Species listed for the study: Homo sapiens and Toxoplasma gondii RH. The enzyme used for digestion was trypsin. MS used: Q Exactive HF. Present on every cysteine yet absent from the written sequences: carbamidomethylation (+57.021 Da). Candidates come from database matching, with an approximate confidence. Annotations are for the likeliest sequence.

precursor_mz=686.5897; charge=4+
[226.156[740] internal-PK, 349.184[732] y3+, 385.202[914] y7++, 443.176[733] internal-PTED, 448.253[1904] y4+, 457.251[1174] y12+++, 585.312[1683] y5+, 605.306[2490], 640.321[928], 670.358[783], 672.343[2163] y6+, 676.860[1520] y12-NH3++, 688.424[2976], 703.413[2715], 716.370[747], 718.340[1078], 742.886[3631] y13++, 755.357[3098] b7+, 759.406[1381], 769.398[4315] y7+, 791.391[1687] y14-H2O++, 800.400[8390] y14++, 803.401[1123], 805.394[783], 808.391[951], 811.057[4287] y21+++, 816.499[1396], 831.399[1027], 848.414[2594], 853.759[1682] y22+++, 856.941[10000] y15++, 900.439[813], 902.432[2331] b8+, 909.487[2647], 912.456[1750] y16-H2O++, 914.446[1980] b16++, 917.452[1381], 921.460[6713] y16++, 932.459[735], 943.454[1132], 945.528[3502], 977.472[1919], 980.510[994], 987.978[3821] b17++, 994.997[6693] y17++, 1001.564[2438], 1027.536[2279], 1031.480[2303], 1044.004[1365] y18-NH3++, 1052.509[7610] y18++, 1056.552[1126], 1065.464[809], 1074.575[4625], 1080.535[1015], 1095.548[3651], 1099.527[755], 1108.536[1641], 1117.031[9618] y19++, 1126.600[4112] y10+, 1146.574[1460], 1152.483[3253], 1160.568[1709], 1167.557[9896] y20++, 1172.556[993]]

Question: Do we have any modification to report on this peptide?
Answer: No, none.

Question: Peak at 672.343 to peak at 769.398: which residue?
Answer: Between the peaks lies a gap of 97.055, matching proline (P), for which the residue mass is 97.053.

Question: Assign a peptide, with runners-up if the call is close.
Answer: SPKPTEDFELDDSRPLFPSHVSSR
Match confidence: 99%

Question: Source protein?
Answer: Sortilin (TGVEG_290160, A0A125YTK3, Toxoplasma gondii), residues 974 to 997; number of other genes with the same peptide: 1.

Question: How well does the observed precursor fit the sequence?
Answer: By calculation the m/z is 686.5885, which means an error of +1.7 ppm.

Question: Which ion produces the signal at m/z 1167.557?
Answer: The ion y20++ accounts for m/z 1167.557: the last 20 residues (TEDFELDDSRPLFPSHVSSR), charge 2+.

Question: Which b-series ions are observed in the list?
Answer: b7, b8, b16 and b17.